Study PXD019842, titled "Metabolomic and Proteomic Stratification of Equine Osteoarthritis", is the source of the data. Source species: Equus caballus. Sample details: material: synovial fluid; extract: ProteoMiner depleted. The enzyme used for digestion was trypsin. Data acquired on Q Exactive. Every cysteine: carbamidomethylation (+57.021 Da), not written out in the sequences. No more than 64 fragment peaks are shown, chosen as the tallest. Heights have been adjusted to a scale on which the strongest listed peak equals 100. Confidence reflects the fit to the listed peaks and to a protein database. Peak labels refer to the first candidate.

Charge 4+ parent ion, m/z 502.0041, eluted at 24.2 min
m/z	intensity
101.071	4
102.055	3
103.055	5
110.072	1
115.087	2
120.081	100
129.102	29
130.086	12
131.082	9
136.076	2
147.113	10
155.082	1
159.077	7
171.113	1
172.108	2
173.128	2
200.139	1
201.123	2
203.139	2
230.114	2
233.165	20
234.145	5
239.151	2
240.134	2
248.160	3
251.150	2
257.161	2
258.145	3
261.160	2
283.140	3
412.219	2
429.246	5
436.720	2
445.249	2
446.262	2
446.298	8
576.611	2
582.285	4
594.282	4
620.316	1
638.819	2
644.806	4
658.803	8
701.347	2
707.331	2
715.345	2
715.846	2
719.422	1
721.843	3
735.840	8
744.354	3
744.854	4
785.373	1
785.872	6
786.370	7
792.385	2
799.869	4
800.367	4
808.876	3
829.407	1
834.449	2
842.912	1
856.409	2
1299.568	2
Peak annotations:
101.071	immonium Q
102.055	immonium E
120.081	immonium F
129.102	y1-18
130.086	y1-17
131.082	int SA-28
147.113	y1
155.082	int PG
159.077	int SA
173.128	int LS-28
201.123	int LS
230.114	int SAA
233.165	a2
257.161	y2-18
258.145	y2-17
261.160	b2
283.140	int PGQ
412.219	y4-17
429.246	y4
582.285	y15^3+
715.846	b12-17^2+
785.373	y13-17^2+
829.407	y14^2+
Best candidate: FLSAATDRNRWEEPGQK
Match confidence: fairly confident, 90%
Mods: none; Precursor mass error: +3.0 ppm; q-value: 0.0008; From protein: Complement C3 (C3, A0A9L0RG95); Protein positions: 1283-1299; Measured neutral mass: 2003.987 Da; Stretches of unproven order: F1-L2, A4-E13, P14-Q16